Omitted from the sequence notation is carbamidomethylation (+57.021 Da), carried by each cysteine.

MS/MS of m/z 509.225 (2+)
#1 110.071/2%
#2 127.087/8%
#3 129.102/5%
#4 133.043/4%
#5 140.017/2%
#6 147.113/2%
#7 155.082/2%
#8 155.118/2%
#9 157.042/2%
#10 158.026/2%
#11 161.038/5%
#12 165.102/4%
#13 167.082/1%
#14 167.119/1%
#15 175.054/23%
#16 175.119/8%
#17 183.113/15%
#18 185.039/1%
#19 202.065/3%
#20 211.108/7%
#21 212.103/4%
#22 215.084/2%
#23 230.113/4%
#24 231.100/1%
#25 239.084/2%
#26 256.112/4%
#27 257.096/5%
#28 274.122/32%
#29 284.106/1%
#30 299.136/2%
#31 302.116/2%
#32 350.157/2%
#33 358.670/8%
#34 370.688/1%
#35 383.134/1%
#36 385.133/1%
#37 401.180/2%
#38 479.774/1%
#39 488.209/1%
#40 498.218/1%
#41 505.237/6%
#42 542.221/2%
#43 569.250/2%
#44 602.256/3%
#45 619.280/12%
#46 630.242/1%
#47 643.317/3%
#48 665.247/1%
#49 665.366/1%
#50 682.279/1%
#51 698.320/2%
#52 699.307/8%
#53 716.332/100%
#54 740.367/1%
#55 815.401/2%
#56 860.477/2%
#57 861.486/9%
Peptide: (ac)-CVPNSNER (confidence 0.99)
Mods: acetylation on the N-terminus
Explained intensity: 67%
Cleavages seen: 5 of 7
Protein's organism: Homo sapiens
Observed mass: 1016.435 Da
Fragment annotation: 175.12 is y1, 505.24 is y4, 619.28 is y5, 716.33 is y6, 358.67 is y6(2+), 815.40 is y7, 302.12 is b2, 401.18 is y3-NH3, 488.21 is y4-NH3, 602.26 is y5-NH3, 698.32 is y6-H2O, 699.31 is y6-NH3, 350.16 is y6-NH3(2+), 284.11 is b2-H2O, 175.05 is a1, 274.12 is a2, 212.10 is internal PN, 299.14 is internal PNS, 542.22 is internal PNSNE, 133.04 is Imm-C(cam)

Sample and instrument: The sample originates from Homo sapiens. Enzyme used for proteolysis: trypsin. The data were collected using HCD fragmentation.